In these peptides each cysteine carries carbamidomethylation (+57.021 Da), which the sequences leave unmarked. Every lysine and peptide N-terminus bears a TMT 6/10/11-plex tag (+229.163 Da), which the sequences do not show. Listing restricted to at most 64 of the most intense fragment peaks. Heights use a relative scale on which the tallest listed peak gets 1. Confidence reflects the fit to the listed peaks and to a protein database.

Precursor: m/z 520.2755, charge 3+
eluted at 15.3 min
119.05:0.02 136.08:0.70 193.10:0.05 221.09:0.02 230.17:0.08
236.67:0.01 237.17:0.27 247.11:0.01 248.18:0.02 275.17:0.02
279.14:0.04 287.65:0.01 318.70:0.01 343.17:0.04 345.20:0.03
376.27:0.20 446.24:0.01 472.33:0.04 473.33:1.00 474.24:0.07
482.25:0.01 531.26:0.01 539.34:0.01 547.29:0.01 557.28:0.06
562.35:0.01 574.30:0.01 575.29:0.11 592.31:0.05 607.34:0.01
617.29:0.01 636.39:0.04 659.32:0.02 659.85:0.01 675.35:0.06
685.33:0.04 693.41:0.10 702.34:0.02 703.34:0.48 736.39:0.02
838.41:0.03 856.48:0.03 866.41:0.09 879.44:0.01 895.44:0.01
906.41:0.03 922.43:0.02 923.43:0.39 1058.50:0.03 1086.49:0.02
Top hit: DETQYGYPK
Chance of being right: 99%
Mods: only the fixed ones
Precursor mass error: -2.2 ppm
Intensity explained: 90%
Bond coverage: 8 of 8
Protein match: Putative guanine nucleotide-binding protein (CTHT_0047160, G0S9U0)
Protein's organism: Chaetomium thermophilum
Order not fixed by the main ion series: none
Ion assignments:
m/z 376.27: y1
m/z 473.33: y2
m/z 237.17: y2²⁺
m/z 636.39: y3
m/z 318.70: y3²⁺
m/z 693.41: y4
m/z 856.48: y5
m/z 345.20: b1
m/z 474.24: b2
m/z 575.29: b3
m/z 703.34: b4
m/z 866.41: b5
m/z 923.43: b6
m/z 1086.49: b7
m/z 557.28: b3-H2O
m/z 685.33: b4-H2O
m/z 906.41: b6-NH3
m/z 446.24: a2
m/z 547.29: a3
m/z 675.35: a4
m/z 838.41: a5
m/z 895.44: a6
m/z 1058.50: a7
m/z 193.10: internal-YG-CO
m/z 221.09: internal-YG
m/z 136.08: Imm-Y
m/z 230.17: intact tag

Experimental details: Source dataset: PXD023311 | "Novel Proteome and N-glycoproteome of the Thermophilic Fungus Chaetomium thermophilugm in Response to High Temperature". The sample under study is from Thermochaetoides thermophila. Experimental condition: strain: CGMCC 3.17990; material: mycelium; medium: CCM medium; time: 3 days growth; temperature: 30, 50 and 55 °C mixed in one TMT set; fraction: 9. Protease: trypsin. Run on Q Exactive Plus, fragmented with HCD.